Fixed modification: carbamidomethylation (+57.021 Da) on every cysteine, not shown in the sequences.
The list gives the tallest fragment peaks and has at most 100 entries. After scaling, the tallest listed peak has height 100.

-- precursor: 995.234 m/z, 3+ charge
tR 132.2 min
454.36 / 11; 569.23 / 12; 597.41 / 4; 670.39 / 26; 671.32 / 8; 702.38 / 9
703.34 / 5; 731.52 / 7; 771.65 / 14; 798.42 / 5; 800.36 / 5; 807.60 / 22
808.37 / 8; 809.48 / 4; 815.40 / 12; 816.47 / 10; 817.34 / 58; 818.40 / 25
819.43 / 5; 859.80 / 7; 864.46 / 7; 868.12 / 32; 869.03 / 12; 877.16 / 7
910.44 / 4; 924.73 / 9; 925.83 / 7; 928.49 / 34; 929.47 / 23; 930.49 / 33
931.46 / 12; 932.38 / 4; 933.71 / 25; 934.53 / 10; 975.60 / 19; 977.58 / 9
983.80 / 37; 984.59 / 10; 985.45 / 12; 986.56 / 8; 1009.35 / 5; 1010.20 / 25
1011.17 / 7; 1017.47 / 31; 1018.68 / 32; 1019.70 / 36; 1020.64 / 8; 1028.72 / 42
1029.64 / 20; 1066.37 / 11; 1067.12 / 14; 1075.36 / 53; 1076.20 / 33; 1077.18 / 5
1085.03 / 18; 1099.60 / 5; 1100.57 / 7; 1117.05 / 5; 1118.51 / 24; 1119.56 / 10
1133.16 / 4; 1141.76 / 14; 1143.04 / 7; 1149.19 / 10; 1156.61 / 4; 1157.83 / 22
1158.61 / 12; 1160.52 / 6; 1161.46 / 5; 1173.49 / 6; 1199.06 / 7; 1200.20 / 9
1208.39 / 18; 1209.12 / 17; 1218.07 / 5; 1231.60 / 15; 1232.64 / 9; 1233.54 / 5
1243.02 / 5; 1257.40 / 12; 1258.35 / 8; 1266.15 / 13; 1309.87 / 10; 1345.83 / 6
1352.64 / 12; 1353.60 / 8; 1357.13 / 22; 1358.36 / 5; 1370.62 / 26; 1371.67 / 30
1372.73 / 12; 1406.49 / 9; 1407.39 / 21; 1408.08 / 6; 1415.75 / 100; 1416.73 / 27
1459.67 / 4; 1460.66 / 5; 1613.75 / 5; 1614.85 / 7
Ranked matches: {"LAM[+15.9949]LSGILLGNGTLPATILTSLFTDSLVK[+8.0142]": "firm"}
Mods: oxidation on M3 and a heavy SILAC label on K29; Elemental formula: C129[13C]6H231N29[15N]2O41S; Calculated monoisotopic mass: 2982.6806 Da; Share of listed intensity explained: 63%; Bond coverage: 17 of 28; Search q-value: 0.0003; Observed mass: 2982.680 Da; Residues the ladder does not order: L1-I7, P15-I18, S26-V28
Fragment assignments: 454.36 (y4), 569.23 (y5), 670.39 (y6), 671.32 (y6 isotope), 702.38 (b7), 703.34 (b7 isotope), 800.36 (y7-NH3), 807.60 (y15++), 815.40 (b8), 817.34 (y7), 818.40 (y7 isotope), 864.46 (y16++), 868.12 (b18-H2O++), 910.44 (b9-H2O), 928.49 (b9), 929.47 (b9 isotope), 930.49 (y8), 931.46 (y8 isotope), 933.71 (b19++), 983.80 (b20++), 985.45 (b10), 986.56 (b10 isotope), 1017.47 (y9), 1018.68 (b21-H2O++), 1019.70 (y20-H2O++), 1028.72 (y20++), 1075.36 (b22-H2O++), 1085.03 (y21++), 1099.60 (b11), 1100.57 (y10-H2O), 1118.51 (y10), 1119.56 (y10 isotope), 1141.76 (y22++), 1156.61 (b12), 1157.83 (b23++), 1199.06 (b24-H2O++), 1208.39 (b24++), 1231.60 (y11), 1232.64 (y11 isotope), 1266.15 (b25++), 1352.64 (b14-H2O), 1353.60 (b14-H2O isotope), 1370.62 (b14), 1415.75 (b28++), 1613.75 (y15)

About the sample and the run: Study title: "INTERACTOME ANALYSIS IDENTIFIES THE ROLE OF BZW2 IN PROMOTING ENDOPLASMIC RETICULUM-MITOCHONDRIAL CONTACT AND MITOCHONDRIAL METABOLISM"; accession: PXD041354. Species sampled: Homo sapiens. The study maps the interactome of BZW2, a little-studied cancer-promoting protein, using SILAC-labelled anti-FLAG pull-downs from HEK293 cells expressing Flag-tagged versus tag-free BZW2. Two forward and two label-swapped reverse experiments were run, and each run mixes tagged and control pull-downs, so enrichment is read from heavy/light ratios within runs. Experimental condition: strain: HEK293; material: cells; genotype: stable BZW2 expression; extract: anti-FLAG immunoprecipitation. The proteins were cleaved with trypsin. Recorded with CID fragmentation (instrument: Orbitrap Fusion). Fragment tolerance: 0.5 m/z.